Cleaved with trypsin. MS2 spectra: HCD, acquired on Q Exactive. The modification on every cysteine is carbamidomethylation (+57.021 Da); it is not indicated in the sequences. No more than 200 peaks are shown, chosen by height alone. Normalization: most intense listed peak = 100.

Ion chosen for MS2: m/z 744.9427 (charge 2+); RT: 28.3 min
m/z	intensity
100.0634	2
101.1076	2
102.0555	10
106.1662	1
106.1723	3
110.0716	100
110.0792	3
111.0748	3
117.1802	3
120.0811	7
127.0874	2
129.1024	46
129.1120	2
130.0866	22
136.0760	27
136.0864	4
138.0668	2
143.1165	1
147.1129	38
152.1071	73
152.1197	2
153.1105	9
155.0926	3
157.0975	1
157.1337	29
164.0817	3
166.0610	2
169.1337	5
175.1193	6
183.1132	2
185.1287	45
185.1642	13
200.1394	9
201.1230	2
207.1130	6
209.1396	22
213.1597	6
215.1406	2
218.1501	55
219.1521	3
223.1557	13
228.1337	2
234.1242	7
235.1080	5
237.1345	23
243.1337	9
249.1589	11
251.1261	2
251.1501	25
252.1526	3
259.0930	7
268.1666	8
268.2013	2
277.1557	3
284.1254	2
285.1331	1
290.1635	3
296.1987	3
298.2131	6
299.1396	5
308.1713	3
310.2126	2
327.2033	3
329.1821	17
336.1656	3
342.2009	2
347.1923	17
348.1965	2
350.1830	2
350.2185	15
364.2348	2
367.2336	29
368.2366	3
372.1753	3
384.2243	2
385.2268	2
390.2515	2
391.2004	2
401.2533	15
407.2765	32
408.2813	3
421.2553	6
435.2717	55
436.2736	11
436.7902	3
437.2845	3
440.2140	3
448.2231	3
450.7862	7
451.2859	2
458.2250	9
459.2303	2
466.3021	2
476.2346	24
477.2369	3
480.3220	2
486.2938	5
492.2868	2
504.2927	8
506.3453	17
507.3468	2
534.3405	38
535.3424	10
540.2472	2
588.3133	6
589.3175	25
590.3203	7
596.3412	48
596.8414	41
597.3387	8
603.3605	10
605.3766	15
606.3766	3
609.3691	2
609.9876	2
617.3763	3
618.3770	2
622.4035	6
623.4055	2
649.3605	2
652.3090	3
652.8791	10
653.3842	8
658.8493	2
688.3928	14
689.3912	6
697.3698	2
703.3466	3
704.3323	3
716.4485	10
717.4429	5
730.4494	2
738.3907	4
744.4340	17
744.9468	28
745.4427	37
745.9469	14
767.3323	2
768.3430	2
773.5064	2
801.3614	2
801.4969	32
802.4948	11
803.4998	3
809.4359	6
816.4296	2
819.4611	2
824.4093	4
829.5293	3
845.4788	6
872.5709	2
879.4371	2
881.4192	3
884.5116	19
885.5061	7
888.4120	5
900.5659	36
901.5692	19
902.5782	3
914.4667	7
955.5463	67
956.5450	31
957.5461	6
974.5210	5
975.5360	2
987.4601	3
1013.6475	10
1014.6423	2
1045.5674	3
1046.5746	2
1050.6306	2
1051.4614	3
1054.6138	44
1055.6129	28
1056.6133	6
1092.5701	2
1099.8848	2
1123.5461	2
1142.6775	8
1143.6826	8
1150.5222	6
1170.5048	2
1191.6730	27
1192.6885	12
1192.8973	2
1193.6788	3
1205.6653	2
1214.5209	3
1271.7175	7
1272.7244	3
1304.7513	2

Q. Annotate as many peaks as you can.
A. 147.1129 is y(1) +K, 218.1501 is y(2) +A, 347.1923 is y(3) +E, 476.2346 is y(4) +E, 589.3175 is y(5) +I, 688.3928 is y(6) +V, 884.5116 is y(7) +K(cr), 955.5463 is y(8) +A, 1054.6138 is y(9) +V, 1191.6730 is y(10) +H, 596.3412 is y(10)^2, 1304.7513 is y(11) +L, 652.8791 is y(11)^2, 185.1287 is b(2) +AL, 298.2131 is b(3) +L, 435.2717 is b(4) +H, 534.3405 is b(5) +V, 605.3766 is b(6) +A, 801.4969 is b(7) +K(cr), 401.2533 is b(7)^2, 900.5659 is b(8) +V, 450.7862 is b(8)^2, 1013.6475 is b(9) +I, 129.1024 is y(1)-18, 130.0866 is y(1)-17, 200.1394 is y(2)-18, 201.1230 is y(2)-17, 329.1821 is y(3)-18, 458.2250 is y(4)-18, 157.1337 is a(2), 407.2765 is a(4), 506.3453 is a(5), 773.5064 is a(7), 872.5709 is a(8), 744.9468 is precursor^2, 185.1642 is int(VI-28), 209.1396 is int(HV-28), 213.1597 is int(VI), 215.1406 is int(IE-28), 223.1557 is int(LH-28), 237.1345 is int(HV), 243.1337 is int(IE), 251.1501 is int(LH), 259.0930 is int(EE), 268.1666 is int(AK(cr)), 268.2013 is int(K(cr)V-28), 296.1987 is int(K(cr)V), 308.1713 is int(HVA), 342.2009 is int(VIE), 350.2185 is int(LHV), 364.2348 is int(LLH), 367.2336 is int(VAK(cr)), 372.1753 is int(IEE), 421.2553 is int(LHVA), 466.3021 is int(VAK(cr)V), 504.2927 is int(HVAK(cr)), 101.1076 is K immonium, 102.0555 is E immonium, 110.0716 is H immonium, 111.0748 is H immonium isotope, 219.1521 is y(2) isotope, 252.1526 is int(LH) isotope, 348.1965 is y(3) isotope, 368.2366 is int(VAK(cr)) isotope, 408.2813 is a(4) isotope, 436.2736 is b(4) isotope, 451.2859 is b(8)^2 isotope, 459.2303 is y(4)-18 isotope, 477.2369 is y(4) isotope, 507.3468 is a(5) isotope, 535.3424 is b(5) isotope, 590.3203 is y(5) isotope, 596.8414 is y(10)^2 isotope, 597.3387 is y(10)^2 2nd isotope, 606.3766 is b(6) isotope, 653.3842 is y(11)^2 isotope, 689.3912 is y(6) isotope, 745.4427 is precursor^2 isotope, 745.9469 is precursor^2 2nd isotope, 802.4948 is b(7) isotope, 803.4998 is b(7) 2nd isotope, 901.5692 is b(8) isotope, 902.5782 is b(8) 2nd isotope, 956.5450 is y(8) isotope, 957.5461 is y(8) 2nd isotope, 1014.6423 is b(9) isotope, 1055.6129 is y(9) isotope, 1056.6133 is y(9) 2nd isotope

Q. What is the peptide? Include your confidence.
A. ALLHVAK(cr)VIEEAK
ID confidence: almost certain, 99%